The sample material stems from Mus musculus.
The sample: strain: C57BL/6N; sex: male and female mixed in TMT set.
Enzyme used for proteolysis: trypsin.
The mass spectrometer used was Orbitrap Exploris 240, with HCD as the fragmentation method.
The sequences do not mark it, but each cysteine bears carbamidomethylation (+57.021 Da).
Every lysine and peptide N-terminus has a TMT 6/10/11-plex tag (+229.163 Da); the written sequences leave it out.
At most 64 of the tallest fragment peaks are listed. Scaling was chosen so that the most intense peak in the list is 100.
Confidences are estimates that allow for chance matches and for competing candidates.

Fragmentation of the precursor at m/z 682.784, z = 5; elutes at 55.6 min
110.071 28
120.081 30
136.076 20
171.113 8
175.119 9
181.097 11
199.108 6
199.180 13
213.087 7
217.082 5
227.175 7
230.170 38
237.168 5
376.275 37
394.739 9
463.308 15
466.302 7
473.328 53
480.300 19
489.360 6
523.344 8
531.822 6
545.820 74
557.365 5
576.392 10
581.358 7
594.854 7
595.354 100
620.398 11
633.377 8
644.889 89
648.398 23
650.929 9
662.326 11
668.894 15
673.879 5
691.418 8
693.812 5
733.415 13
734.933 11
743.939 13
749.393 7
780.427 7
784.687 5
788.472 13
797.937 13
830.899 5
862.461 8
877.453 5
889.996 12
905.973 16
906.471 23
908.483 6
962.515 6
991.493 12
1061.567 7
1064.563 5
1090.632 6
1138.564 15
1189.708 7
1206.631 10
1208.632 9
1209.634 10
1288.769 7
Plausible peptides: {"KGESVMVVPTLSEEEAKQCFPK": "99%"}
Modifications: only the fixed ones | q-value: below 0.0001 | Source protein: Peroxiredoxin-6 (Prdx6, O08709) | Species: Mus musculus | Residues whose order the peaks leave open: K1-V5, P9-T10
Marked peaks: 120.081 (F immonium) | 171.113 (internal-PT-CO) | 181.097 (internal-PT-H2O) | 199.108 (internal-PT) | 217.082 (internal-ES) | 230.170 (whole tag) | 237.168 (y2²⁺) | 376.275 (y1) | 473.328 (y2) | 480.300 (b5²⁺) | 545.820 (b6²⁺) | 557.365 (internal-AKQ) | 595.354 (b7²⁺) | 620.398 (y3) | 633.377 (y6²⁺) | 644.889 (b8²⁺) | 668.894 (y7²⁺) | 733.415 (y8²⁺) | 734.933 (b10-H2O²⁺) | 743.939 (b10²⁺) | 780.427 (y4) | 797.937 (y9²⁺) | 862.461 (y10²⁺) | 905.973 (y11²⁺) | 906.471 (y11²⁺ isotope) | 908.483 (y5) | 962.515 (y12²⁺) | 1061.567 (y14²⁺) | 1064.563 (b16-NH3²⁺) | 1090.632 (b6) | 1189.708 (b7) | 1288.769 (b8)